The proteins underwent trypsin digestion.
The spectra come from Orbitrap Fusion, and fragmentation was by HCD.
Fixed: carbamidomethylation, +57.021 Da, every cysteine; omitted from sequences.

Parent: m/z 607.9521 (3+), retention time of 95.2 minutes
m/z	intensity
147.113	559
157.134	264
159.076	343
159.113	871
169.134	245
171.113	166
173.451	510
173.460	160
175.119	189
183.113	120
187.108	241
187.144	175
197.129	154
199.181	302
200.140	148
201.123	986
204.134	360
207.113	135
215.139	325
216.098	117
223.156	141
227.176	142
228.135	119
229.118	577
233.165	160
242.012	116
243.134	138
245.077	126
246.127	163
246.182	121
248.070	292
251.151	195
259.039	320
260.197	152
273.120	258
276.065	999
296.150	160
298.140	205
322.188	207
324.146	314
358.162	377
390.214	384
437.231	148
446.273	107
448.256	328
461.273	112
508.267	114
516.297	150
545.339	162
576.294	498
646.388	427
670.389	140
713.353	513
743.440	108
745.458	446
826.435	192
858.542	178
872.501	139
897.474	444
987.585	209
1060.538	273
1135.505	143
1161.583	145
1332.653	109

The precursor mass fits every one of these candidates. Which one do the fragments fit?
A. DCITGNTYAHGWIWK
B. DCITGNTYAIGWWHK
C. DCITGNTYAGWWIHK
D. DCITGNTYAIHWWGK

Select D (DCITGNTYAIHWWGK).

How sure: near certain
Assigned peaks: 147.113 -> y1 +K | 204.134 -> y2 +G | 390.214 -> y3 +W | 576.294 -> y4 +W | 713.353 -> y5 +H | 826.435 -> y6 +I | 897.474 -> y7 +A | 1060.538 -> y8 +Y | 1161.583 -> y9 +T | 1332.653 -> y11 +GN | 276.065 -> b2 +DC | 187.108 -> y2-NH3 | 248.070 -> a2 | 273.120 -> int. TGN | 322.188 -> int. AIH | 437.231 -> int. IHW | 508.267 -> int. AIHW